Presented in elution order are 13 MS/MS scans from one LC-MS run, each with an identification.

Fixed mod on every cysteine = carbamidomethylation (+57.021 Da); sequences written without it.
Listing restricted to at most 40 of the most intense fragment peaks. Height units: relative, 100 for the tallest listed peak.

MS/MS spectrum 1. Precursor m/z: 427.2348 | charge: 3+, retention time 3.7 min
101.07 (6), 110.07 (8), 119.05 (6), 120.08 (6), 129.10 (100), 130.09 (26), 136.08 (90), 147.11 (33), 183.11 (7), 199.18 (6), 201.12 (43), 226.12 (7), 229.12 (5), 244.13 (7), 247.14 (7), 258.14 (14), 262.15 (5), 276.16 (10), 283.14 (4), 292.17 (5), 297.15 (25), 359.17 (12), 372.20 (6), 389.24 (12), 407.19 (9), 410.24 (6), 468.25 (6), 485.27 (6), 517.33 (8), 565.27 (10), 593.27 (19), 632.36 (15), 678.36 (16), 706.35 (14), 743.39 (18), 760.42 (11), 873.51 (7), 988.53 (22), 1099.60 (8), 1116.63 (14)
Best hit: YKDIQDKLEK
Confidence in the match: very high, 99%
Mods: none
Formula: C57H94N14O19
Cleavages seen: 9 of 9
Precursor neutral mass: 1278.683 Da
What each peak is: 101.07: immonium Q | 129.10: y1-18 | 130.09: y1-17 | 136.08: immonium Y | 147.11: y1 | 201.12: internal DI-28 | 229.12: internal DI | 258.14: y2-18 | 276.16: y2 | 292.17: b2 | 372.20: y6-17^2 | 389.24: y3 | 407.19: b3 | 485.27: internal KDIQ | 517.33: y4 | 632.36: y5 | 743.39: y6-17 | 760.42: y6 | 873.51: y7 | 988.53: y8 | 1099.60: y9-17 | 1116.63: y9

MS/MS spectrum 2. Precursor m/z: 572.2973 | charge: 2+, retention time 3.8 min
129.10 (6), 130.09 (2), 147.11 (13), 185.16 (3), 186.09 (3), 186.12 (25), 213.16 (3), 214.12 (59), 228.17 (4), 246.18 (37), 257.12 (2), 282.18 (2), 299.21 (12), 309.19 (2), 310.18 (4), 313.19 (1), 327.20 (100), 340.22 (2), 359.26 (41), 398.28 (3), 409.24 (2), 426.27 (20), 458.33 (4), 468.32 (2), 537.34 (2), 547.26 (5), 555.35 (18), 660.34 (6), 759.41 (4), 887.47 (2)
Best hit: ANAQVLGNNSR
Confidence in the match: high, 90%
Mods: none
Formula: C45H78N18O17
Cleavages seen: 5 of 10
Precursor neutral mass: 1142.580 Da
What each peak is: 186.09: b2 | 257.12: b3 | 547.26: y5 | 660.34: y6 | 759.41: y7 | 887.47: y8

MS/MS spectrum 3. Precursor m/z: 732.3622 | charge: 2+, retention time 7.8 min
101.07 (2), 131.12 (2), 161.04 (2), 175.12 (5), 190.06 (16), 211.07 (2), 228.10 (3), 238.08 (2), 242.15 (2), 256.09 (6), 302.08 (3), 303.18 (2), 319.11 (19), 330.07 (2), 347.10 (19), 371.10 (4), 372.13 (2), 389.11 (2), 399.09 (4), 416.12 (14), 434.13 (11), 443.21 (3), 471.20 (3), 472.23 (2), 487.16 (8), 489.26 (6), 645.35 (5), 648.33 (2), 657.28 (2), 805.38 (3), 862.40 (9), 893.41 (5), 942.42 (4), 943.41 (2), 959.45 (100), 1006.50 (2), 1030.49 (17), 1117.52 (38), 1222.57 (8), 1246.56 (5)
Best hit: LQSEINMAATETR
Confidence in the match: high, 90%
Mods: none
Formula: C59H102N18O23S
Cleavages seen: 5 of 12
Precursor neutral mass: 1462.710 Da
What each peak is: 101.07: immonium Q | 175.12: y1 | 242.15: b2 | 648.33: y6 | 893.41: y8 | 1006.50: y9 | 1117.52: y10-18 | 1222.57: y11

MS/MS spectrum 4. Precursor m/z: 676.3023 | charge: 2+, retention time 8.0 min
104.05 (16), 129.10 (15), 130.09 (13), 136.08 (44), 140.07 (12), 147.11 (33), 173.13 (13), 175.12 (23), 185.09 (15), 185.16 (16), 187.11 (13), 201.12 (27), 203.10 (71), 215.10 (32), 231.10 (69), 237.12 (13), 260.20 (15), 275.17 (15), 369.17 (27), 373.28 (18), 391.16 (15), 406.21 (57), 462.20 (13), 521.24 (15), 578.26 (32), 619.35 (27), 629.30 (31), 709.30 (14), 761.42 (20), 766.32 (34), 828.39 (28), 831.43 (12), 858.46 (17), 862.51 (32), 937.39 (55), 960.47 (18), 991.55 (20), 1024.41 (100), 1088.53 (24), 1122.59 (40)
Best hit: VDISGNGMGDMGAK
Confidence in the match: very high, 99%
Mods: none
Formula: C53H90N16O21S2
Cleavages seen: 10 of 13
Precursor neutral mass: 1350.590 Da
What each peak is: 104.05: immonium M | 129.10: y1-18 | 130.09: y1-17 | 147.11: y1 | 187.11: a2 | 201.12: y2-17 | 215.10: b2 | 275.17: y3 | 406.21: y4 | 521.24: y5 | 578.26: y6 | 709.30: y7 | 766.32: y8 | 937.39: y10 | 1024.41: y11

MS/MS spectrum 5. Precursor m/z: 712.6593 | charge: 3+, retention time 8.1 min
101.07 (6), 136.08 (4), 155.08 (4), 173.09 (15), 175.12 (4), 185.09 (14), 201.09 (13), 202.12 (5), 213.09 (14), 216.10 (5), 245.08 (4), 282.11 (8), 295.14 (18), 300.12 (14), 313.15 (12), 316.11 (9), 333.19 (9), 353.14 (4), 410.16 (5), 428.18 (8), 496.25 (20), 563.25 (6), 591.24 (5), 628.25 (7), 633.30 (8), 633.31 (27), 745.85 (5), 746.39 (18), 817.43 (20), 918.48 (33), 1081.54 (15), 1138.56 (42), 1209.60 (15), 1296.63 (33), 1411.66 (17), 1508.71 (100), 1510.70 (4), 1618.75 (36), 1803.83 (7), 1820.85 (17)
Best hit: AEDPSQPDSAGYTALHYASR
Confidence in the match: very high, 99%
Mods: none
Formula: C91H134N26O34
Cleavages seen: 15 of 19
Precursor neutral mass: 2134.956 Da
What each peak is: 101.07: immonium Q | 136.08: immonium Y | 173.09: a2 | 175.12: y1 | 185.09: internal PS | 201.09: b2 | 213.09: internal DP | 216.10: internal SQ | 245.08: internal ED | 282.11: internal DPS-18 | 295.14: internal PSQ-18 | 300.12: internal DPS | 313.15: internal PSQ | 316.11: b3 | 333.19: y3 | 428.18: internal DPSQ | 496.25: y4 | 591.24: internal PDSAGY | 628.25: b6 | 633.31: y5 | 745.85: y14-18^2 | 746.39: y6 | 817.43: y7 | 918.48: y8 | 1081.54: y9 | 1138.56: y10 | 1209.60: y11 | 1296.63: y12 | 1411.66: y13 | 1508.71: y14 | 1618.75: y15-18 | 1803.83: y17-17 | 1820.85: y17

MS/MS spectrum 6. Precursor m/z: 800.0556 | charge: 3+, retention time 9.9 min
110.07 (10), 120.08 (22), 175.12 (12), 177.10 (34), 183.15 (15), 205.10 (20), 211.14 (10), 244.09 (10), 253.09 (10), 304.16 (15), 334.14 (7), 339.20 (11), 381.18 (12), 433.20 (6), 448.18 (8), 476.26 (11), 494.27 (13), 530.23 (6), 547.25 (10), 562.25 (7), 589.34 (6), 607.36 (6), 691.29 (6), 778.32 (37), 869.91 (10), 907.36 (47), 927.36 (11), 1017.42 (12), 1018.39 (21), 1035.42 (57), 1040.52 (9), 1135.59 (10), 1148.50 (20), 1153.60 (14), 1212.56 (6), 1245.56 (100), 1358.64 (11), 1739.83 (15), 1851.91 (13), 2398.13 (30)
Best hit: GFENVIHDKLPLQESEEEER
Confidence in the match: very high, 99%
Mods: none
Formula: C103H160N28O38
Cleavages seen: 16 of 19
Precursor neutral mass: 2397.145 Da
What each peak is: 110.07: immonium H | 120.08: immonium F | 175.12: y1 | 177.10: a2 | 183.15: internal LP-28 | 205.10: b2 | 211.14: internal LP | 244.09: internal EN | 253.09: internal HD | 304.16: y2 | 334.14: b3 | 339.20: internal PLQ | 381.18: internal HDK | 433.20: y3 | 448.18: b4 | 494.27: internal IHDK | 530.23: b5-17 | 547.25: b5 | 562.25: y4 | 691.29: y5 | 778.32: y6 | 869.91: y14^2 | 907.36: y7 | 1017.42: y8-18 | 1018.39: y8-17 | 1035.42: y8 | 1040.52: b9 | 1135.59: b10-18 | 1148.50: y9 | 1153.60: b10 | 1245.56: y10 | 1358.64: y11 | 1851.91: y15

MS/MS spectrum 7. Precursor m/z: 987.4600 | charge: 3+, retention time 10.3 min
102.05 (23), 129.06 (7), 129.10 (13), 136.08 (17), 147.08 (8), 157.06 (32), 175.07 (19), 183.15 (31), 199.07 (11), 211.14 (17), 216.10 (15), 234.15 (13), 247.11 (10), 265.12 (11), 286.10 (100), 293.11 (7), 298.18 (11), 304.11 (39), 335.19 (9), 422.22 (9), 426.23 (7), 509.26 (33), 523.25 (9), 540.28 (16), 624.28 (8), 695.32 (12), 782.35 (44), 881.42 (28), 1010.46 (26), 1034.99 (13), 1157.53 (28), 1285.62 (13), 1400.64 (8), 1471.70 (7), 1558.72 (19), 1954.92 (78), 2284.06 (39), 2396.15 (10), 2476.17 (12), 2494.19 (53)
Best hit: SSEYPISQNPEGLSADKFEVSADSSTSK
Confidence in the match: very high, 99%
Mods: none
Formula: C125H194N32O51
Cleavages seen: 20 of 27
Precursor neutral mass: 2959.358 Da
What each peak is: 102.05: immonium E | 129.10: y1-18 | 136.08: immonium Y | 147.08: a2 | 157.06: b2-18 | 175.07: b2 | 183.15: internal PI-28 | 211.14: internal PI | 216.10: internal SQ | 234.15: y2 | 265.12: internal EY-28 | 286.10: b3-18 | 293.11: internal EY | 298.18: internal PIS | 304.11: b3 | 335.19: y3 | 422.22: y4 | 426.23: internal PISQ | 509.26: y5 | 540.28: internal PISQN | 624.28: y6 | 695.32: y7 | 782.35: y8 | 881.42: y9 | 1010.46: y10 | 1034.99: y20^2 | 1157.53: y11 | 1285.62: y12 | 1400.64: y13 | 1471.70: y14 | 1558.72: y15 | 1954.92: y19 | 2284.06: y22 | 2476.17: y24-18 | 2494.19: y24

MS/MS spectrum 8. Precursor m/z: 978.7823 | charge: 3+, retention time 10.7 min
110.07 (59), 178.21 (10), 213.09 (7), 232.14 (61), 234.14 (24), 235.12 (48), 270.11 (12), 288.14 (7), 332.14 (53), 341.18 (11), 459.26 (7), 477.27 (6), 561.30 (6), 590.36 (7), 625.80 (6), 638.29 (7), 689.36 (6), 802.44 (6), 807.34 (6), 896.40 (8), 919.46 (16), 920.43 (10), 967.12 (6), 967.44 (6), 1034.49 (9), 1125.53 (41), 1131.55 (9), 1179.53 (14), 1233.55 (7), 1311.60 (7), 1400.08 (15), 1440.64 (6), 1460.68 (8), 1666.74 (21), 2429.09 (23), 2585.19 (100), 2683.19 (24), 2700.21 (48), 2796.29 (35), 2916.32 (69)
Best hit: HPDGVASVSFRDPEEADYCIQTLDGR
Confidence in the match: high, 90%
Mods: only the fixed ones
Formula: C124H188N36O45S
Cleavages seen: 12 of 25
Precursor neutral mass: 2933.325 Da
What each peak is: 110.07: immonium H | 213.09: internal PD | 232.14: y2 | 235.12: b2 | 270.11: internal PDG | 332.14: b3-18 | 561.30: y5 | 625.80: b12-18^2 | 689.36: y6 | 802.44: y7 | 896.40: b17-18^2 | 1125.53: y9 | 1179.53: y20^2 | 1311.60: y11 | 1440.64: y12 | 1666.74: y14 | 2429.09: y21 | 2585.19: y23 | 2683.19: y24-17 | 2700.21: y24

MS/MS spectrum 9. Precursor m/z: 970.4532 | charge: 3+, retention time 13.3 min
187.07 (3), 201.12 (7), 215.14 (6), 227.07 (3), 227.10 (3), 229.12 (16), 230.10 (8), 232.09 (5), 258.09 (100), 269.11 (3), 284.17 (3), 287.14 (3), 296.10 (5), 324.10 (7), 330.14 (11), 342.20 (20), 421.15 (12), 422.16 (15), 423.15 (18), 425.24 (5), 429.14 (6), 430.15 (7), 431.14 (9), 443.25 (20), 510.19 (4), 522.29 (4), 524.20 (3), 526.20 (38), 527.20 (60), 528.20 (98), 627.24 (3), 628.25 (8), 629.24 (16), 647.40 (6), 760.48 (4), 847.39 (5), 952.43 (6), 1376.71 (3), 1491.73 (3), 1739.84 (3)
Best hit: EDGEGPEATNAVTFDADDDSIIHLLHK
Confidence in the match: high, 90%
Mods: none
Formula: C124H189N33O48
Cleavages seen: 7 of 26
Precursor neutral mass: 2908.338 Da
What each peak is: 227.07: b2-18 | 284.17: y2 | 431.14: b4 | 647.40: y5 | 760.48: y6 | 1376.71: y12 | 1491.73: y13 | 1739.84: y15

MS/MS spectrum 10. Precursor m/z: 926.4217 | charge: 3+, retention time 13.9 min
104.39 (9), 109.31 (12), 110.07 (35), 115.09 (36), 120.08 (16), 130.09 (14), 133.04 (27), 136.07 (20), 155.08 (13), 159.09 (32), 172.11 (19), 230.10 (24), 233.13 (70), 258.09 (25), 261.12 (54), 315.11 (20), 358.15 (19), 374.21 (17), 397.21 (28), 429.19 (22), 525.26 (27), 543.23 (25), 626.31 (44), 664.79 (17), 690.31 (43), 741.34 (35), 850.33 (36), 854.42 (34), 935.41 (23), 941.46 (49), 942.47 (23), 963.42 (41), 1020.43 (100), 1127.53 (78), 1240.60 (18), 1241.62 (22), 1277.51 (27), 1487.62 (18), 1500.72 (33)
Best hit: GYHANFCLGPCPYIWSLDTQYSK
Confidence in the match: very high, 99%
Mods: only the fixed ones
Formula: C127H177N31O36S2
Cleavages seen: 16 of 22
Precursor neutral mass: 2776.243 Da
What each peak is: 110.07: immonium H | 120.08: immonium F | 130.09: y1-17 | 133.04: immonium C(cam) | 136.07: immonium Y | 155.08: internal GP | 159.09: immonium W | 230.10: internal PC-28 | 233.13: internal PY-28 | 258.09: internal PC | 261.12: internal PY | 315.11: internal GPC | 358.15: b3 | 374.21: internal PYI | 397.21: y3 | 429.19: b4 | 525.26: y4 | 543.23: b5 | 626.31: y5 | 690.31: b6 | 741.34: y6 | 850.33: b7 | 854.42: y7 | 935.41: a8 | 941.46: y8 | 963.42: b8 | 1020.43: b9 | 1127.53: y9 | 1240.60: y10 | 1277.51: b11 | 1500.72: y12

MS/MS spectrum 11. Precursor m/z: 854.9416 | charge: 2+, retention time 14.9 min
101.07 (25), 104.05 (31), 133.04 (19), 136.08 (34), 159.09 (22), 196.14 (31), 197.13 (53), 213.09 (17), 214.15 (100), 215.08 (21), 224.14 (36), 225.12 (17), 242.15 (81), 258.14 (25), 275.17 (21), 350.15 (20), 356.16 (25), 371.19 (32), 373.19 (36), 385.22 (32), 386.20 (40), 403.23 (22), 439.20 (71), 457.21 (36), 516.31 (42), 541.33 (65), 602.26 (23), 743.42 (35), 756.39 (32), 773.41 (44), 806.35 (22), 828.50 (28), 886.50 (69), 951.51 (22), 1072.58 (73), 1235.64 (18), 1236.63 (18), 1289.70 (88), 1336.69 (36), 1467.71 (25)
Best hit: QLMTYWLQELQQK
Confidence in the match: very high, 99%
Mods: none
Formula: C78H121N19O22S
Cleavages seen: 9 of 12
Precursor neutral mass: 1707.869 Da
What each peak is: 101.07: a1 | 104.05: immonium M | 136.08: immonium Y | 159.09: immonium W | 214.15: a2 | 224.14: b2-18 | 225.12: b2-17 | 242.15: b2 | 258.14: y2-17 | 275.17: y2 | 350.15: internal YW | 356.16: b3-17 | 371.19: internal LQE | 373.19: b3 | 385.22: y3-18 | 386.20: y3-17 | 403.23: y3 | 457.21: b4-17 | 516.31: y4 | 756.39: y6-17 | 773.41: y6 | 806.35: b6-17 | 886.50: y7 | 1072.58: y8 | 1235.64: y9 | 1336.69: y10

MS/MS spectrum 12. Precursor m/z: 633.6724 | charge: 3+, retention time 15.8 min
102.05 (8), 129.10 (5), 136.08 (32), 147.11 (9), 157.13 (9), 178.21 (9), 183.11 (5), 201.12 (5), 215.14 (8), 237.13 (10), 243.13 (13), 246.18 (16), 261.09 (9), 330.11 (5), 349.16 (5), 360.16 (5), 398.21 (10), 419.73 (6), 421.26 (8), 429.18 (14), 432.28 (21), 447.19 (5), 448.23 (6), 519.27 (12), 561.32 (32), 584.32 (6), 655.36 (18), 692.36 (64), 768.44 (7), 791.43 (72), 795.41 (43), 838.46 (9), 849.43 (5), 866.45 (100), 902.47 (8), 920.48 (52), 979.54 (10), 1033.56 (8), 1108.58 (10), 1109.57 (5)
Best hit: NPHVALYALEVMESVVK
Confidence in the match: very high, 99%
Mods: none
Formula: C86H139N21O25S
Cleavages seen: 12 of 16
Precursor neutral mass: 1897.995 Da
What each peak is: 102.05: immonium E | 129.10: y1-18 | 136.08: immonium Y | 147.11: y1 | 215.14: internal LE-28 | 237.13: internal HV | 243.13: internal LE | 246.18: y2 | 261.09: internal ME | 349.16: b3 | 360.16: internal EVM | 398.21: b7^2 | 421.26: internal HVAL | 432.28: y4 | 447.19: internal VMES | 448.23: b4 | 519.27: b5 | 561.32: y5 | 692.36: y6 | 791.43: y7 | 795.41: b7 | 838.46: a8 | 849.43: b8-17 | 866.45: b8 | 902.47: y8-18 | 920.48: y8 | 979.54: b9 | 1033.56: y9 | 1108.58: b10

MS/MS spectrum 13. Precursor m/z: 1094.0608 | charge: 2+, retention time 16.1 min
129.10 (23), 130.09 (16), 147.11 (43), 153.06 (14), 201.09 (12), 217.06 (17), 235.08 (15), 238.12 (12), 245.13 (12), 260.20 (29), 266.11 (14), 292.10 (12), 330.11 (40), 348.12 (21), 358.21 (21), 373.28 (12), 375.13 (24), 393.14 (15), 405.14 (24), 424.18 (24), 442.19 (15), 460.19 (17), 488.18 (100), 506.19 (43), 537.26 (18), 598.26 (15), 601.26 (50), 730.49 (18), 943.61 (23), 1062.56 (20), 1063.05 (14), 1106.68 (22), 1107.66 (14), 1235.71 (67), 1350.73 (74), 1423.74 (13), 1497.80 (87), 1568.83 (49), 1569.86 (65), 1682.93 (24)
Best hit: [Acetyl]-ASM[Oxidation]GTLAFDEYGRPFLIIK
Confidence in the match: very high, 99%
Mods: acetylation on the N-terminus and oxidation on M3
Formula: C101H155N23O29S
Cleavages seen: 14 of 18
Precursor neutral mass: 2186.107 Da
What each peak is: 129.10: y1-18 | 130.09: y1-17 | 147.11: y1 | 201.09: b2 | 217.06: internal SM[Oxidation]-18 | 235.08: internal SM[Oxidation] | 245.13: internal PF | 260.20: y2 | 292.10: internal SM[Oxidation]G | 330.11: b3-18 | 348.12: b3 | 358.21: internal PFL | 373.28: y3 | 393.14: internal SM[Oxidation]GT | 405.14: b4 | 442.19: b5-64 | 488.18: b5-18 | 506.19: b5 | 601.26: b6-18 | 730.49: y6 | 943.61: y8 | 1106.68: y9 | 1235.71: y10 | 1350.73: y11 | 1497.80: y12 | 1568.83: y13

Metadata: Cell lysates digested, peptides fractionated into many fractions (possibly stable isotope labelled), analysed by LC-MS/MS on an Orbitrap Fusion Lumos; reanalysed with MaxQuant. The sample: material: cells. The digest was prepared with trypsin. Note that the instrument was Orbitrap Fusion Lumos.